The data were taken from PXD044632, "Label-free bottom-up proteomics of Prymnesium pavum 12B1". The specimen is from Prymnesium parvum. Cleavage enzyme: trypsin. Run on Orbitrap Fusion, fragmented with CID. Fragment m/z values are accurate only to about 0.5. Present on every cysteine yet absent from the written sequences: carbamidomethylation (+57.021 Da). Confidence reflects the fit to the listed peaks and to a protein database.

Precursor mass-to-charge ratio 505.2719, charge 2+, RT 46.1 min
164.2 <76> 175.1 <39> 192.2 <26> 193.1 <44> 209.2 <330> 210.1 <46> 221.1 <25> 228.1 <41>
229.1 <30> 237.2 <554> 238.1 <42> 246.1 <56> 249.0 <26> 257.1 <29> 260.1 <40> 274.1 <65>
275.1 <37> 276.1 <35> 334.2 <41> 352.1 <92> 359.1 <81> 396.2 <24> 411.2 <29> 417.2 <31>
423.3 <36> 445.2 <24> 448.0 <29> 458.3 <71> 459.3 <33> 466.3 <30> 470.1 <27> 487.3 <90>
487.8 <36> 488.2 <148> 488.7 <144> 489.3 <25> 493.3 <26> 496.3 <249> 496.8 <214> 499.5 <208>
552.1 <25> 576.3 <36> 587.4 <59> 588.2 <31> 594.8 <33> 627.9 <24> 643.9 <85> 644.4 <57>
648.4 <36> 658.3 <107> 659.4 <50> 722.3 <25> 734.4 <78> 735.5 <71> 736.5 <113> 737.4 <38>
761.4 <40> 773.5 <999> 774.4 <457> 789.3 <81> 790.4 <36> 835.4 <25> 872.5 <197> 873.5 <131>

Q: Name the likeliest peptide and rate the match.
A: HVDAEGLLR
ID confidence: 0.99

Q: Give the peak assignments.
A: y1 (175.1) | a2 (209.2) | b2 (237.2) | b3-18 (334.2) | b3 (352.1) | b4 (423.3) | y4 (458.3) | parent-18^2 (496.3) | y5 (587.4) | y6 (658.3) | y6 iso1 (659.4) | b7 (722.3) | y7 (773.5) | y7 iso1 (774.4) | b8 (835.4) | y8 (872.5) | y8 iso1 (873.5)

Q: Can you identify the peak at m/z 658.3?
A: It is y6 at m/z 658.3: the last 6 residues (AEGLLR), charge 1+.

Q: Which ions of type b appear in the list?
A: b2, b3, b4, b7 and b8.